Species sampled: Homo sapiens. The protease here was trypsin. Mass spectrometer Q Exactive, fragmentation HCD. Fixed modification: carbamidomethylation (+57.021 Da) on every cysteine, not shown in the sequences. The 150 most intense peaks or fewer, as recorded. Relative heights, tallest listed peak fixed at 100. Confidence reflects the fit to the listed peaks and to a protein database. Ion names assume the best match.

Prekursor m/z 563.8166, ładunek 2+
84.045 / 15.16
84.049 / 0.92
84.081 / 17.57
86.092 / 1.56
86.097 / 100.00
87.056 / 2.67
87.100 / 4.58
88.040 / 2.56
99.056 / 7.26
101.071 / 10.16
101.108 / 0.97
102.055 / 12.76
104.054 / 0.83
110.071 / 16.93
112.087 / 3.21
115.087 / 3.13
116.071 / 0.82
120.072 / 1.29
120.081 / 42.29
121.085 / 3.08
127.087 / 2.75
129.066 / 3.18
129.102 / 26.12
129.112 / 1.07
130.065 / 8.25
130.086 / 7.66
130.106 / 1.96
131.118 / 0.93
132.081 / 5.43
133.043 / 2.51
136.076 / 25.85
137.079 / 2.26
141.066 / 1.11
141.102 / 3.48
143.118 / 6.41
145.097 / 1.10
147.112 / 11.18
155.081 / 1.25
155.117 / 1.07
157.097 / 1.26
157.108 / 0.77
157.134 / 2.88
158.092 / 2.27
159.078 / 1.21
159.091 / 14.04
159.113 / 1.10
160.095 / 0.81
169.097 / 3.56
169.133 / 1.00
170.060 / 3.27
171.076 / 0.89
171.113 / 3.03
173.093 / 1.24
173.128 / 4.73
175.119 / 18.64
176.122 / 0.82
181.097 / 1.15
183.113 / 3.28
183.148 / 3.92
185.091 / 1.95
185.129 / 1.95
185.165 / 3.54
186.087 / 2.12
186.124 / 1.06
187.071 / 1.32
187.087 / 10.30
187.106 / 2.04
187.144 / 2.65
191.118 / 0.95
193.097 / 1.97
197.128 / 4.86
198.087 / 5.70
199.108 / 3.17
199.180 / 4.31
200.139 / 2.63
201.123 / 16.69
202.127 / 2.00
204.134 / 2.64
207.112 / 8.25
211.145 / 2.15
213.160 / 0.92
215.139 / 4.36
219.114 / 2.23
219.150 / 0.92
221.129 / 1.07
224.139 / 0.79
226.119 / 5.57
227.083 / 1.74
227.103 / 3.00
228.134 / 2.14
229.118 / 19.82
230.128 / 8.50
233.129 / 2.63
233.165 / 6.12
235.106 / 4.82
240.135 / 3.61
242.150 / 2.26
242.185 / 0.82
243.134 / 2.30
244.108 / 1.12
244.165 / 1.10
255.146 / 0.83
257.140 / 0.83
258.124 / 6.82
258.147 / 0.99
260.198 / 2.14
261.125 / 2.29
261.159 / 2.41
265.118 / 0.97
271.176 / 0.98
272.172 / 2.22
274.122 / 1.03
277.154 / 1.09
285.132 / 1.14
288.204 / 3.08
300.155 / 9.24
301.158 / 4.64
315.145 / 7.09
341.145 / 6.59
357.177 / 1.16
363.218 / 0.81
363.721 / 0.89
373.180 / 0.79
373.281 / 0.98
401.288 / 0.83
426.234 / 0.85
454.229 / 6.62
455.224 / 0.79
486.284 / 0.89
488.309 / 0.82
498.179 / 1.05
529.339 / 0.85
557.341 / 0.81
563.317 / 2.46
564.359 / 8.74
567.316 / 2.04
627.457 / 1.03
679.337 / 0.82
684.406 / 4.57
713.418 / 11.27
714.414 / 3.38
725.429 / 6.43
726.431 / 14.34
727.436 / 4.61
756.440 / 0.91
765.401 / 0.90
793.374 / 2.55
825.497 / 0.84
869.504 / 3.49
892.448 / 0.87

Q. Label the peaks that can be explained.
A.
86.10 imm(L/I)
129.10 y1-H2O
84.08 imm(K-NH3)
84.05 imm(Q-NH3)
159.09 imm(W)
713.42 y6
147.11 y1
101.07 imm(Q)
230.13 a2
130.09 y1-NH3
315.15 b3
258.12 b2
454.23 int(PQDL)
341.15 int(PQD)
87.10 imm(L/I) M+1
869.50 y8
88.04 imm(D)
260.20 y2
567.32 int(PQDLI)
357.18 int(QDL)
373.28 y3
101.11 imm(K)
242.19 y2-H2O
488.31 y4
160.10 imm(W) M+1

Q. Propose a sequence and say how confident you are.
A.
1. AWGVPQDLIK	high

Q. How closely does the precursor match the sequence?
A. Calculation gives m/z 563.8164, hence an error of +0.4 ppm.

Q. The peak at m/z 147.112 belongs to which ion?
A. The ion y1 accounts for m/z 147.112: the last residue (K), charge 1+.